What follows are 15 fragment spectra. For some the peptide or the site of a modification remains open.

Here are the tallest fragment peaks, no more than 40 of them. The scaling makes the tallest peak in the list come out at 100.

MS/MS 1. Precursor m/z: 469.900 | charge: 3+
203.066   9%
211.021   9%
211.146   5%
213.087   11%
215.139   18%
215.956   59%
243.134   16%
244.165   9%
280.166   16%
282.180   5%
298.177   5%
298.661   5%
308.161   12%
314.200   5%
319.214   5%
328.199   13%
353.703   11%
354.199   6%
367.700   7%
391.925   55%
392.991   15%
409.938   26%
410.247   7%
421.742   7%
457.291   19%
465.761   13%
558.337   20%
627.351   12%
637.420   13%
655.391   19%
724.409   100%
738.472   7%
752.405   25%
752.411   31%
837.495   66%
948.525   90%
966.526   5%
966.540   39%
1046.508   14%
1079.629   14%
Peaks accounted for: {"244.165": "y2+ +PK", "457.291": "y4+ +GR", "558.337": "y5+ +T", "655.391": "y6+ +P", "328.199": "y6++", "724.409": "y7-H3PO4+", "837.495": "y8-H3PO4+", "966.540": "y9-H3PO4+", "1046.508": "y9-H2O+", "1079.629": "y10-H3PO4+", "213.087": "b2-H2O+"}
Plausible peptides:
1) ETIELS[+79.9663]PTGRPK, 0.99
Elemental formula: C57H99N16O23P
Measured neutral mass: 1406.678 Da

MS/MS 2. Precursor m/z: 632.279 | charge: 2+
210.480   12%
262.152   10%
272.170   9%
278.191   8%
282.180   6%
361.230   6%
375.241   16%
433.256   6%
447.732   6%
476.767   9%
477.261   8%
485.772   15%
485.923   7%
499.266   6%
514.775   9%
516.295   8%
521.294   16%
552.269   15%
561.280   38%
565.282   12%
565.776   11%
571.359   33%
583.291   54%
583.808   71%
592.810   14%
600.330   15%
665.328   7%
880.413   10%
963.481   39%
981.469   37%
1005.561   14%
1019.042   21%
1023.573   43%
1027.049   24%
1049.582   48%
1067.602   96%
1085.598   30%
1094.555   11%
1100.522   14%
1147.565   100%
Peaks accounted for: {"262.152": "y2+ +SR", "375.241": "y3+ +L", "571.359": "y5+ +PV", "447.732": "y7++ +RS[+79.9663]", "963.481": "y8-H3PO4+", "583.291": "precursor-H3PO4++"}
Plausible peptides:
1) TTS[+79.9663]RS[+79.9663]PVLSR, 0.75
2) T[+79.9663]TSRS[+79.9663]PVLSR, 0.15
3) TT[+79.9663]SRS[+79.9663]PVLSR, 0.05
The doubt is over which residue is modified.
Measured neutral mass: 1262.543 Da

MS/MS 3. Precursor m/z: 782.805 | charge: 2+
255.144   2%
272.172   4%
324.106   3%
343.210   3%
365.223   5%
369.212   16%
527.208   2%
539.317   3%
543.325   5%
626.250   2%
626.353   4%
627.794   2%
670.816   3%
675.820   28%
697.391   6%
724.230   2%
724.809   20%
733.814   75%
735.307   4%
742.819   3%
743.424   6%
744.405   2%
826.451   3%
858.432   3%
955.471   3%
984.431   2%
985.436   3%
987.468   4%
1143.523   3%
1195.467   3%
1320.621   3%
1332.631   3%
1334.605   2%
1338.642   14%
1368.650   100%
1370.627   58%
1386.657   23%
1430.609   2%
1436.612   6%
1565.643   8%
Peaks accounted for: {"272.172": "y2+ +PR", "343.210": "y3+ +A", "543.325": "y5+ +SL", "858.432": "y8+ +DAE", "987.468": "y9+ +E", "324.106": "b2+ +RS[+79.9663]", "255.144": "y2-NH3+", "1143.523": "y11-H3PO4+", "724.230": "b6-H3PO4+", "1195.467": "b11-H3PO4+", "733.814": "precursor-H3PO4++", "369.212": "internal-SLAP"}
Plausible peptides:
1) RS[+79.9663]SS[+79.9663]EDAESLAPR, 0.55
2) RS[+79.9663]S[+79.9663]SEDAESLAPR, 0.40
The doubt is over which residue is modified.
Measured neutral mass: 1563.595 Da

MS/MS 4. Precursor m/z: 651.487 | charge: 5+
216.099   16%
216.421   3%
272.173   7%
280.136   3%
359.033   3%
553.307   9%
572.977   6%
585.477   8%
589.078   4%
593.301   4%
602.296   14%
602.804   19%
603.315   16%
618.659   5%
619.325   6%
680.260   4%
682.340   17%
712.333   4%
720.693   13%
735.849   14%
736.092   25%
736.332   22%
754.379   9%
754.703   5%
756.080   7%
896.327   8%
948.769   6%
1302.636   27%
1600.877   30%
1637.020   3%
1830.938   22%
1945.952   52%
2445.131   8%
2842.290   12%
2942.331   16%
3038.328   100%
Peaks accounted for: {"1600.877": "y14+", "1830.938": "y16+ +DD", "1945.952": "y17+ +D", "682.340": "y18+++ +V", "720.693": "y19+++ +D", "754.379": "y20+++ +T", "3038.328": "y27+", "216.099": "b2+ +SQ", "2445.131": "y22-H3PO4+"}
Plausible peptides:
1) SQPPGEDS[+79.9663]DTDVDDDSRPPGRPAEVHLER, 0.45
2) SQPPGEDSDT[+79.9663]DVDDDSRPPGRPAEVHLER, 0.40
The doubt is over which residue is modified.
Measured neutral mass: 3252.399 Da

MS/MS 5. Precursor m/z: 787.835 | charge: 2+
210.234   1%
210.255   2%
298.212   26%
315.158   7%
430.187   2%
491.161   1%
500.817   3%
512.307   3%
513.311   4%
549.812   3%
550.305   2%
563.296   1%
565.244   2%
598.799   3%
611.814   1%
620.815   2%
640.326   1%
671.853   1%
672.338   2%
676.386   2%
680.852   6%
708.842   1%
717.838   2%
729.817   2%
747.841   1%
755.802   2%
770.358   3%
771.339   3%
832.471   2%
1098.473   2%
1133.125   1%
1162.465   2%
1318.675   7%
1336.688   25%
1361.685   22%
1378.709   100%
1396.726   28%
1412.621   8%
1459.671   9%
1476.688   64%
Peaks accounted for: {"563.296": "y4+", "676.386": "y5+ +L", "832.471": "y6+ +R"}
Plausible peptides:
1) S[+79.9663]RS[+79.9663]HDRLPYQR, 0.90
Elemental formula: C59H97N23O24P2
Measured neutral mass: 1573.655 Da

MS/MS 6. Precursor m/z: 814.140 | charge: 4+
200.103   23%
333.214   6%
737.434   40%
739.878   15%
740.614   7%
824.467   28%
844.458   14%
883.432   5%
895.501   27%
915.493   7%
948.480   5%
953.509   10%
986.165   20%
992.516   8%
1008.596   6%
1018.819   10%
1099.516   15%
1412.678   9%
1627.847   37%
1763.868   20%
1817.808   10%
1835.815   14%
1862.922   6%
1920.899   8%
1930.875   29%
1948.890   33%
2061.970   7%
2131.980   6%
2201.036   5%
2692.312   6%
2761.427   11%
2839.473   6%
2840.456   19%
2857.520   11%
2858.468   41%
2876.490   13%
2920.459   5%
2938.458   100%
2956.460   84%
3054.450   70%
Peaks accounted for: {"333.214": "y3+ +SVK", "737.434": "y7+", "824.467": "y8+ +S", "895.501": "y9+ +A", "1008.596": "y10+ +L", "3054.450": "y29+", "1018.819": "y29+++", "200.103": "b2+ +AQ", "2956.460": "y29-H3PO4+"}
Plausible peptides:
1) AQPPEAGPQGLHDLGRSSS[+79.9663]S[+79.9663]LLASPGHISVK, 0.10
2) AQPPEAGPQGLHDLGRS[+79.9663]SSS[+79.9663]LLASPGHISVK, 0.10
3) AQPPEAGPQGLHDLGRSS[+79.9663]SS[+79.9663]LLASPGHISVK, 0.10
4) AQPPEAGPQGLHDLGRSS[+79.9663]S[+79.9663]SLLASPGHISVK, 0.10
The doubt is over which residue is modified.
Measured neutral mass: 3252.531 Da

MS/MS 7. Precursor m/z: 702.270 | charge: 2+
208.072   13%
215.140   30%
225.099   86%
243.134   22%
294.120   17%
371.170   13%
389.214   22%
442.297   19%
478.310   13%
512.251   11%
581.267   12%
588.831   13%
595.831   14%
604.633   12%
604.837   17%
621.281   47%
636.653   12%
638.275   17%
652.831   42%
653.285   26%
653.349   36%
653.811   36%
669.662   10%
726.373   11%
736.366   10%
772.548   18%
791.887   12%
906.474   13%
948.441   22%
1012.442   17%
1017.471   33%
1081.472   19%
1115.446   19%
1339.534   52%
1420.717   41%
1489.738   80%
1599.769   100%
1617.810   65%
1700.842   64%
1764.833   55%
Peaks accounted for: {"389.214": "y4+", "736.366": "y7+ +TM[+15.9949]V", "1012.442": "y9+ +M[+15.9949]E", "225.099": "b2+ +SH", "948.441": "y9-CH4SO+", "1081.472": "y10-H3PO4+", "1115.446": "y10-CH4SO+", "294.120": "b3-H3PO4+", "653.285": "precursor-H3PO4++"}
Plausible peptides:
1) SHS[+79.9663]M[+15.9949]ETM[+15.9949]VGGQK, 0.90
Elemental formula: C51H87N16O24PS2
Measured neutral mass: 1402.525 Da

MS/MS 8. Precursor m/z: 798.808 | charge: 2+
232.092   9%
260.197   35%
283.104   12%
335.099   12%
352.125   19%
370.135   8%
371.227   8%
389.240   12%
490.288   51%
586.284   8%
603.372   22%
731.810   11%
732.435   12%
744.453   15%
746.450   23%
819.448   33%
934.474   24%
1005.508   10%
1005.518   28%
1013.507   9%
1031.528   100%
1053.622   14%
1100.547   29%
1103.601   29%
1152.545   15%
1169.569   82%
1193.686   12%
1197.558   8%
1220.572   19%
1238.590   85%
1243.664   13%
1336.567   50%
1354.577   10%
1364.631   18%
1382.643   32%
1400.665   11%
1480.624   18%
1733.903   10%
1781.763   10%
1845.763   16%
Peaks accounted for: {"260.197": "y2+ +LK", "389.240": "y3+ +E", "490.288": "y4+ +T", "603.372": "y5+ +I", "819.448": "y7+ +SE", "934.474": "y8+ +D", "1031.528": "y9+ +P", "232.092": "b3+ +SGS", "371.227": "y3-H2O+", "1013.507": "y9-H2O+", "1100.547": "y10-H3PO4+", "1354.577": "y12-H3PO4+"}
Plausible peptides:
1) SGSS[+79.9663]S[+79.9663]PDSEITELK, 0.80
2) SGS[+79.9663]SS[+79.9663]PDSEITELK, 0.15
The doubt is over which residue is modified.
Measured neutral mass: 1595.601 Da

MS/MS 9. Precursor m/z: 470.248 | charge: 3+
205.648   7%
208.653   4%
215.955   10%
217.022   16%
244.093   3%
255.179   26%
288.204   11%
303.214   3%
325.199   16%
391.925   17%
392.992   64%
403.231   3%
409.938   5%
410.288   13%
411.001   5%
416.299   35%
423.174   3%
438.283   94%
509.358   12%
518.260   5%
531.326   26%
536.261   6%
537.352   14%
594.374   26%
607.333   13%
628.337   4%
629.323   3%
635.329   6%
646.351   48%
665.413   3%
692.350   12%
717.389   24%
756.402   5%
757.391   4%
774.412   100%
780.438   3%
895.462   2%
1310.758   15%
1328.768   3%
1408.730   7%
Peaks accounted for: {"303.214": "y2+ +RK", "416.299": "y3+ +L", "208.653": "y3++", "531.326": "y4+ +D", "646.351": "y5+ +D", "717.389": "y6+ +A", "774.412": "y7+ +G", "423.174": "b3+ +RVS[+79.9663]", "536.261": "b4+ +L", "635.329": "b5+ +V", "692.350": "b6+ +G", "628.337": "y5-H2O+", "629.323": "y5-NH3+", "756.402": "y7-H2O+", "757.391": "y7-NH3+", "325.199": "b3-H3PO4+", "438.283": "b4-H3PO4+", "537.352": "b5-H3PO4+", "594.374": "b6-H3PO4+", "665.413": "b7-H3PO4+", "780.438": "b8-H3PO4+", "895.462": "b9-H3PO4+", "607.333": "a5+", "1408.730": "precursor+", "244.093": "internal-GAD"}
Plausible peptides:
1) RVS[+79.9663]LVGADDLRK, 0.99
Elemental formula: C56H102N19O21P
Measured neutral mass: 1407.722 Da

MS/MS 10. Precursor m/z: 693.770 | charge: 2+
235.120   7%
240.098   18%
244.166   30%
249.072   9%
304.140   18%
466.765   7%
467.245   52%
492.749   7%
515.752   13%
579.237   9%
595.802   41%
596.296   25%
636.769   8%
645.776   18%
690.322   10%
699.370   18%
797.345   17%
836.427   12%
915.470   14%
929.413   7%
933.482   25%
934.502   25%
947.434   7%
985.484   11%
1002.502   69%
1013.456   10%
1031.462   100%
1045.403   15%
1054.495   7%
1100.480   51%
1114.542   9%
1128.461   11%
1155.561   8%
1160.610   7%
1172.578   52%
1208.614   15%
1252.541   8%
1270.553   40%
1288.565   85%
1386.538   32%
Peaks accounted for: {"244.166": "y2+ +PK", "797.345": "y6+", "1031.462": "y8+ +PH", "699.370": "y6-H3PO4+", "836.427": "y7-H3PO4+", "933.482": "y8-H3PO4+", "1013.456": "y8-H2O+", "467.245": "y8-H3PO4++", "1100.480": "y9-H3PO4+", "1045.403": "b9-H3PO4+", "1386.538": "precursor+"}
Plausible peptides:
1) TSS[+79.9663]PHKEES[+79.9663]PK, 0.70
2) T[+79.9663]SSPHKEES[+79.9663]PK, 0.15
3) TS[+79.9663]SPHKEES[+79.9663]PK, 0.10
The doubt is over which residue is modified.
Measured neutral mass: 1385.525 Da

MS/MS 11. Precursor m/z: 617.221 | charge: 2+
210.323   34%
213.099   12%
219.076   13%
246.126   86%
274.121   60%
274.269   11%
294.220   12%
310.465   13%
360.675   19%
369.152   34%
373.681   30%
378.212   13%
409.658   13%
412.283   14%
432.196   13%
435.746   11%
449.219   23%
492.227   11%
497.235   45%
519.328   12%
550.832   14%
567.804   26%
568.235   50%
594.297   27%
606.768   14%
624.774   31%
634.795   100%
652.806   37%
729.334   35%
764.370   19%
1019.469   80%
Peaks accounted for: {"213.099": "y2+ +GH", "274.121": "b2+ +SW", "369.152": "y4-H3PO4+", "594.297": "y6-H3PO4+", "246.126": "a2+", "568.235": "precursor-H3PO4++"}
Plausible peptides:
1) SWTS[+79.9663]PKSS[+79.9663]GH, 0.40
2) SWTS[+79.9663]PKS[+79.9663]SGH, 0.15
3) S[+79.9663]WTSPKSS[+79.9663]GH, 0.10
4) SWT[+79.9663]SPKSS[+79.9663]GH, 0.05
The doubt is over which residue is modified.
Measured neutral mass: 1232.427 Da

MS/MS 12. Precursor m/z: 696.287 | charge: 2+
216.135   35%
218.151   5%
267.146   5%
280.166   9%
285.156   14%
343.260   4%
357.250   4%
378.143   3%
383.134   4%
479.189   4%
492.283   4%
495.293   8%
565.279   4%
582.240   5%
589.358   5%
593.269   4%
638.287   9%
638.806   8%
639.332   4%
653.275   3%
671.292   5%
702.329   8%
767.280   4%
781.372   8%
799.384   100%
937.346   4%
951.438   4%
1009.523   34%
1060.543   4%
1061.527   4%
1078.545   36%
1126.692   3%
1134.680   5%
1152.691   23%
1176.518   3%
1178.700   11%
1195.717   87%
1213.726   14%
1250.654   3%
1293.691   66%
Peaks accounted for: {"357.250": "y3+ +PLK", "479.189": "b4+", "767.280": "b6+ +C[+57.0215]Q", "937.346": "b8-H3PO4+"}
Plausible peptides:
1) [-17.0265]-QETHC[+57.0215]QST[+79.9663]PLK, 0.55
2) [-17.0265]-QETHC[+57.0215]QS[+79.9663]TPLK, 0.35
The doubt is over which residue is modified.
Measured neutral mass: 1390.559 Da

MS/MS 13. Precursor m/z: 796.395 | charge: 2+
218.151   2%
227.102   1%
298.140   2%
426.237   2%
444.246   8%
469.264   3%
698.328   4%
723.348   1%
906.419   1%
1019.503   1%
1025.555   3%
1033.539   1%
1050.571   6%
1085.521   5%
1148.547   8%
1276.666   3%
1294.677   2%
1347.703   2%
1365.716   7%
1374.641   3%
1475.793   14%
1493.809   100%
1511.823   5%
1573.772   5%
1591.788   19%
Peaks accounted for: {"218.151": "y2+ +AK", "444.246": "y4+ +PE", "1025.555": "y9+", "906.419": "b7+", "1019.503": "b8+ +L", "1148.547": "b9+ +E", "1374.641": "b11+ +PE", "723.348": "b12++ +A", "426.237": "y4-H2O+", "469.264": "b4-H3PO4+", "1050.571": "b9-H3PO4+", "1276.666": "b11-H3PO4+", "1347.703": "b12-H3PO4+", "1591.788": "precursor+", "298.140": "internal-PEA"}
Plausible peptides:
1) RSRS[+79.9663]PLELEPEAK, 0.80
2) RS[+79.9663]RSPLELEPEAK, 0.15
The doubt is over which residue is modified.
Measured neutral mass: 1590.775 Da

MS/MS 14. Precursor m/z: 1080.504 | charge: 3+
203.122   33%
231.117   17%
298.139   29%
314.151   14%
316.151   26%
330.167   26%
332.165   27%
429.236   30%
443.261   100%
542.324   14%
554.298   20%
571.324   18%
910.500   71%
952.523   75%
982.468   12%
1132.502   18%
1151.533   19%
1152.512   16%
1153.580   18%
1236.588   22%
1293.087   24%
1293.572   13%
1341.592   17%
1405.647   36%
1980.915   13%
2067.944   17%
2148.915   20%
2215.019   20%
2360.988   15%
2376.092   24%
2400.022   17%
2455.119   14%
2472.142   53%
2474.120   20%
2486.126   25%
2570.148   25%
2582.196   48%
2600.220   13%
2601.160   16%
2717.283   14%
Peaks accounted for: {"443.261": "y4+", "571.324": "y5+ +Q", "910.500": "y8+ +PEI", "1153.580": "y10+ +NE", "2400.022": "y21+", "2570.148": "y23+ +GL", "316.151": "b3+ +VSE", "429.236": "b4+ +L", "542.324": "b5+ +L", "554.298": "y5-NH3+", "1980.915": "y18-H3PO4+", "2067.944": "y19-H3PO4+", "2148.915": "y19-NH3+", "2215.019": "y20-H3PO4+", "1151.533": "y21-H3PO4++", "2472.142": "y23-H3PO4+", "1236.588": "y23-H3PO4++", "2600.220": "y24-H3PO4+", "298.139": "b3-H2O+", "330.167": "internal-SEL"}
Plausible peptides:
1) VSELLQGLSFSGDS[+79.9663]DVEKDNEPEIQPAQK, 0.60
2) VSELLQGLSFS[+79.9663]GDSDVEKDNEPEIQPAQK, 0.25
3) VSELLQGLS[+79.9663]FSGDSDVEKDNEPEIQPAQK, 0.05
The doubt is over which residue is modified.
Measured neutral mass: 3238.490 Da

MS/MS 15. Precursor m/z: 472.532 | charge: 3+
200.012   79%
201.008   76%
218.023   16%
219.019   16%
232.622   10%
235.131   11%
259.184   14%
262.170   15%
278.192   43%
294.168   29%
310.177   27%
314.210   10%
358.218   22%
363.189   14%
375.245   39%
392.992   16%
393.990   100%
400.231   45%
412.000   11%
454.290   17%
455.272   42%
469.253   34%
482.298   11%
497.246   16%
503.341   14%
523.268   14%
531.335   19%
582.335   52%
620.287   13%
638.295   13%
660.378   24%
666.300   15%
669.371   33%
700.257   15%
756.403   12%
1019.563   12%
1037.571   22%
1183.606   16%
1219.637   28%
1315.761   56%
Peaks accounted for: {"400.231": "y3+ +PQR", "294.168": "b2+ +RH", "469.253": "y4-H3PO4+", "235.131": "y4-H3PO4++", "582.335": "y5-H3PO4+", "669.371": "y6-H3PO4+", "756.403": "y7-H3PO4+", "363.189": "b3-H3PO4+", "232.622": "b4-H3PO4++", "638.295": "b6-H3PO4+"}
Plausible peptides:
1) RHS[+79.9663]TSSLS[+79.9663]PQR, 0.75
2) RHST[+79.9663]SSLS[+79.9663]PQR, 0.20
The doubt is over which residue is modified.
Measured neutral mass: 1414.574 Da

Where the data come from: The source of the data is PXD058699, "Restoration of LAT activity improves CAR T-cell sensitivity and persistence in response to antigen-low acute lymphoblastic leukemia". Sample origin: Homo sapiens. The study asks why CD22BBz CAR T-cells respond poorly to antigen-low leukemia, using SILAC phosphoproteomics. CD22BBz CAR Jurkat cells were co-incubated for 15 minutes with NALM6 cells expressing wild-type or low CD22. Heavy and light CAR-Jurkat cells were mixed per replicate, with label-flip in two of four replicates. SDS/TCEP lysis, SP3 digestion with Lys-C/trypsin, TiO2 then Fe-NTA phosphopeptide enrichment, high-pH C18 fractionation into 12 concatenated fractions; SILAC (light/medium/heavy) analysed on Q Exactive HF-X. Proteins were proteolysed with trypsin. The mass spectrometer used for acquisition was Q Exactive HF-X. Fragment peaks have been charge-reduced to 1+ wherever their charge could be determined.